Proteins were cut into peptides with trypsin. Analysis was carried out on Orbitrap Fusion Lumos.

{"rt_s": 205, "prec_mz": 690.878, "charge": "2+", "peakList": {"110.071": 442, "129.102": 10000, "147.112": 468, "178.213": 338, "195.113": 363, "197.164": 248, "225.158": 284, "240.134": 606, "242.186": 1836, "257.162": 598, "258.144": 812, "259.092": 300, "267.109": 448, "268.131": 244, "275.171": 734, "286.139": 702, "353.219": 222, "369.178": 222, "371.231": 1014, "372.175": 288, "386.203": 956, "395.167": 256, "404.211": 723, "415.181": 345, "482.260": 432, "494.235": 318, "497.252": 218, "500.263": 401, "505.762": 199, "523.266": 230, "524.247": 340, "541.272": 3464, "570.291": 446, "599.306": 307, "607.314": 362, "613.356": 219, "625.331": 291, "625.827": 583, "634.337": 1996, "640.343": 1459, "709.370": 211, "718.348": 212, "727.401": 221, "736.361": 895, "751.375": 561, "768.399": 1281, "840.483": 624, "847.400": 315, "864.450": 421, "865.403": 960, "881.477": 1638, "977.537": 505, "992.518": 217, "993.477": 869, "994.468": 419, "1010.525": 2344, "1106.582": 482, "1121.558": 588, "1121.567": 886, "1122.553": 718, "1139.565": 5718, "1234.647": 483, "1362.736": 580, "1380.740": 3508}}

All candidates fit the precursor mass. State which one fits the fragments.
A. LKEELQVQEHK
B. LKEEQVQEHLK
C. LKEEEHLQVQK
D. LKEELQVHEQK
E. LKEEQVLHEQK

Answer: D

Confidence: 99%
Annotated peaks: 147.112 (y1), 275.171 (y2), 404.211 (y3), 541.272 (y4), 640.343 (y5), 768.399 (y6), 881.477 (y7), 1010.525 (y8), 505.762 (y8 2+), 1139.565 (y9), 570.291 (y9 2+), 634.337 (y10 2+), 242.186 (b2), 371.231 (b3), 500.263 (b4), 613.356 (b5), 840.483 (b7), 977.537 (b8), 1106.582 (b9), 1234.647 (b10), 129.102 (y1-H2O), 257.162 (y2-H2O), 258.144 (y2-NH3), 386.203 (y3-H2O), 523.266 (y4-H2O), 524.247 (y4-NH3), 751.375 (y6-NH3), 864.450 (y7-NH3), 992.518 (y8-H2O), 497.252 (y8-NH3 2+), 1121.558 (y9-H2O), 1122.553 (y9-NH3), 625.331 (y10-H2O 2+), 625.827 (y10-NH3 2+), 225.158 (b2-NH3), 353.219 (b3-H2O), 482.260 (b4-H2O), 1380.740 (precursor), 259.092 (int(EE)), 267.109 (int(HE)), 372.175 (int(EEL)), 395.167 (int(HEQ)), 494.235 (int(QVHE)), 110.071 (immonium H)